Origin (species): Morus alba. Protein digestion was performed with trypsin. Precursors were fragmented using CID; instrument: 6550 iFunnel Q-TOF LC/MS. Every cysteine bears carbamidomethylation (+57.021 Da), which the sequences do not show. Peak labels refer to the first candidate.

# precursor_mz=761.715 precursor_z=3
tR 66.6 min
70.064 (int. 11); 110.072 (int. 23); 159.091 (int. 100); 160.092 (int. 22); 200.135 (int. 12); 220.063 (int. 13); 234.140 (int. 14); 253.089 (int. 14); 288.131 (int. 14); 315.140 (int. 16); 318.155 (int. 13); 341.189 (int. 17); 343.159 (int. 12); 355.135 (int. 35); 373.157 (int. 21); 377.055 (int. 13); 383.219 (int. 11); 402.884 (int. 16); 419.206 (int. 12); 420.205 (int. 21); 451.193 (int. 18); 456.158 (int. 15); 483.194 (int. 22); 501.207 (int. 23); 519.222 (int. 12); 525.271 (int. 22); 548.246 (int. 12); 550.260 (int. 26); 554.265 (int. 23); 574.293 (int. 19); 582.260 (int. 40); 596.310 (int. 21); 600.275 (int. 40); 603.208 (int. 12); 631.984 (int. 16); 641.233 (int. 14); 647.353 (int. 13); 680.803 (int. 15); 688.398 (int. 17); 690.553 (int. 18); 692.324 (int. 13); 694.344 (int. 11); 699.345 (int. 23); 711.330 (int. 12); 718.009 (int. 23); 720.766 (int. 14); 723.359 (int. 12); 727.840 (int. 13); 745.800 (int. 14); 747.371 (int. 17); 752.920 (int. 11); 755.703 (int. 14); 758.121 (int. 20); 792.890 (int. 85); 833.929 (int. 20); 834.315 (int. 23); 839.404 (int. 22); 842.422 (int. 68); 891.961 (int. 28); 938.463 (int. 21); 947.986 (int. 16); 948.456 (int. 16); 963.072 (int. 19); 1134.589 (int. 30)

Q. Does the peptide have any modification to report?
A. No reportable modification.

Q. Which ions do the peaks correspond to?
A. 525.271 y5+, 596.310 y6+ +A, 711.330 y7+ +D, 839.404 y8+ +Q, 420.205 y8++, 938.463 y9+ +V, 1134.589 y11+ +PV, 792.890 y15++, 842.422 y16++ +V, 891.961 y17++ +V, 373.157 b3+ +EGW, 501.207 b4+ +Q, 600.275 b5+ +V, 699.345 b6+ +V, 355.135 b3-H2O+, 483.194 b4-H2O+, 582.260 b5-H2O+, 755.703 precursor-H2O+++, 343.159 internal VQD, 451.193 internal PTHD, 548.246 internal PTHDP, 70.064 imm. P, 110.072 imm. H, 159.091 imm. W

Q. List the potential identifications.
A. EGWQVVPTHDPVVQDAANHAL [very high, 99%]

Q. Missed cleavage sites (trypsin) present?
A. No site was missed.

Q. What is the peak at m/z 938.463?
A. m/z: 938.463 | Ion: y9+ | Description: the last 9 residues (VQDAANHAL), charge 1+